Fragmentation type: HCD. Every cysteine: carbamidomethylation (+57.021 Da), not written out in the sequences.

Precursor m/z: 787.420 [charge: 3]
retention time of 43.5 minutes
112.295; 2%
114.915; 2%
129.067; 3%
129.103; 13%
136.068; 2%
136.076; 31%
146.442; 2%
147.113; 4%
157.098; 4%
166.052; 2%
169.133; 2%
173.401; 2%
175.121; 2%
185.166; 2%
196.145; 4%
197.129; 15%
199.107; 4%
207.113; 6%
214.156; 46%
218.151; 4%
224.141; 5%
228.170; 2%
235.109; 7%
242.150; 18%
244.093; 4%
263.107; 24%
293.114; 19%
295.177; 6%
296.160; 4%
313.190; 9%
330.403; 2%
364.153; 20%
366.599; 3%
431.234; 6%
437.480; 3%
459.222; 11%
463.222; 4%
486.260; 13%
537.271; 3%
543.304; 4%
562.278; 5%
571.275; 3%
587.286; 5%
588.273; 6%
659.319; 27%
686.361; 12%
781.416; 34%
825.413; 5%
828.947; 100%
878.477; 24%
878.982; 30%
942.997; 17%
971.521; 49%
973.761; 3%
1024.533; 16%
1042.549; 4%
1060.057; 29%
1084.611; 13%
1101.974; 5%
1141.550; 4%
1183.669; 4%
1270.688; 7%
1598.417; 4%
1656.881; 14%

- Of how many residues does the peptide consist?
  A total of 22 residues.

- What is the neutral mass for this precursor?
  The m/z less the proton mass (1.00728), all multiplied by 3, is 2359.238 Da.

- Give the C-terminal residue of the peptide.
  Residue: lysine (K).

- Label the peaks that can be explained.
  147.113	y1 +K
218.151	y2 +A
971.521	y9
486.260	y9++
1084.611	y10 +L
1183.669	y11 +V
1270.688	y12 +S
1656.881	y16
828.947	y16++
878.477	y17++ +V
942.997	y18++ +E
1024.533	y19++ +Y
1060.057	y20++ +A
242.150	b2 +QI
313.190	b3 +A
129.103	y1-H2O
224.141	b2-H2O
295.177	b3-H2O
296.160	b3-NH3
459.222	b4-NH3
587.286	b5-H2O
588.273	b5-NH3
686.361	b6-H2O
214.156	a2
781.416	p-H2O+++
169.133	internal-VP-CO
197.129	internal-VP
199.107	internal-PT
207.113	internal-AY-CO
235.109	internal-AY
293.114	internal-YE
364.153	internal-AYE
463.222	internal-AYEV
136.076	imm(Y)
878.982	y17++ M+1

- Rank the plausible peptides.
  QIAYEVPTSTSVLPAKQEEAAK 99%

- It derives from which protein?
  Ectonucleoside triphosphate diphosphohydrolase 7 (ENTPD7, Q9NQZ7), residues 265 to 286.

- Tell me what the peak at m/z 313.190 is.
  Identity of m/z 313.190: b3 - the first 3 residues (QIA), charge 1+.

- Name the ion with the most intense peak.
  m/z 828.947: y16++, the last 16 residues (PTSTSVLPAKQEEAAK), charge 2+.